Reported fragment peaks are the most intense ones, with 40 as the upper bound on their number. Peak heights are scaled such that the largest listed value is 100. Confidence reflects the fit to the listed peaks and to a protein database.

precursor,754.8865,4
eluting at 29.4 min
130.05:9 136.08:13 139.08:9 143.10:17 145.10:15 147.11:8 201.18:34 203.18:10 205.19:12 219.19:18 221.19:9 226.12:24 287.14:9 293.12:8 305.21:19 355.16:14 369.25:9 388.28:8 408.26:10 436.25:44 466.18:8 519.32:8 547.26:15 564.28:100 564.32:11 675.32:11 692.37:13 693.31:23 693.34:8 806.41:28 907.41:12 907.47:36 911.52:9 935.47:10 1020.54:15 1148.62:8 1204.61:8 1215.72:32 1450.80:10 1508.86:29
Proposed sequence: (+304.21)-MQQENM(+15.99)K(+304.21)PQEQLTLEPYER [99%]
Modified residues: an iTRAQ 8-plex tag on the N-terminus, oxidation on M6 and an iTRAQ 8-plex tag on K7 | Calculated mass: 3015.5255 Da | Mass error: -2.9 ppm | Intensity explained: 53% | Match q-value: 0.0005 | Order taken from the database: E4-N5, M6-Q11, P16-R19
Peak labels: 564.28 (y4), 693.31 (y5), 806.41 (y6), 907.47 (y7), 1020.54 (y8), 436.25 (b1), 564.32 (b2), 692.37 (b3), 935.47 (b5), 287.14 (y2-NH3), 547.26 (y4-NH3), 1450.80 (b7-CH4SO), 408.26 (a1), 226.12 (internal-PQ), 293.12 (internal-YE), 136.08 (Imm-Y)

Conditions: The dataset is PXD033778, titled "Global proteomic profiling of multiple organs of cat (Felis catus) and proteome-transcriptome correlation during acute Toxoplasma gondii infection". The sample was sourced from Felis catus. Recorded for this sample: time: 7 days post-infection. The digestion used trypsin. Measured on TripleTOF 5600.